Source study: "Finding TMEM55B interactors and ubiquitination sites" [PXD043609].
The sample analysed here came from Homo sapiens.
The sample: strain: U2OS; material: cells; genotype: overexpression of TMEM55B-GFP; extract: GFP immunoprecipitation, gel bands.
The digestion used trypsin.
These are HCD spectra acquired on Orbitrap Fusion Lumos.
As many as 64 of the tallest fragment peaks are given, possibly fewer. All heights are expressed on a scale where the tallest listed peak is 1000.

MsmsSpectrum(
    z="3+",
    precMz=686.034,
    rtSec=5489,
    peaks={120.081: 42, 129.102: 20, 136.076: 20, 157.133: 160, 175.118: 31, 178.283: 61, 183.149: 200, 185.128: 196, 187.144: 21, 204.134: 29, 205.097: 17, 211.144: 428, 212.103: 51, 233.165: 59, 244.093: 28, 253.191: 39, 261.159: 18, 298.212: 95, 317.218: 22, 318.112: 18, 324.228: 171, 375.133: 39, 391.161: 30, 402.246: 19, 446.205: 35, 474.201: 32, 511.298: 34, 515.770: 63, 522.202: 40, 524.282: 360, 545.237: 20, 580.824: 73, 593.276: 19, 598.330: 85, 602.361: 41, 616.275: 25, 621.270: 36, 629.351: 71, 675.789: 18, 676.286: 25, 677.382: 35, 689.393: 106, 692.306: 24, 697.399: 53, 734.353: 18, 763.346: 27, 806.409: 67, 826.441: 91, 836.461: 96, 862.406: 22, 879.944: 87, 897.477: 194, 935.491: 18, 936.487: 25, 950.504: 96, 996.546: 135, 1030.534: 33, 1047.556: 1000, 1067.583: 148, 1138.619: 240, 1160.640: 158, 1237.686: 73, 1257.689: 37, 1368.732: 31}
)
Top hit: ALIFGGEMVAAVAEVSGHLGK (prob. 99%)
Modified residues: none
Bonds covered: 15 of 20
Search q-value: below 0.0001
Organism: Homo sapiens
Observed mass: 2055.080 Da
Identified fragments: 120.081 (immonium F), 129.102 (y(1)-18), 157.133 (a(2)), 185.128 (b(2)), 204.134 (y(2)), 244.093 (internal-GGE), 298.212 (b(3)), 317.218 (y(3)), 318.112 (internal-GEM), 375.133 (internal-GGEM), 391.161 (internal-FGGE), 511.298 (y(5)), 598.330 (y(6)), 697.399 (y(7)), 806.409 (y(17)(2+)), 826.441 (y(8)), 879.944 (y(18)(2+)), 897.477 (y(9)), 936.487 (y(19)(2+)), 996.546 (y(10)), 1067.583 (y(11)), 1138.619 (y(12)), 1237.686 (y(13)), 1368.732 (y(14))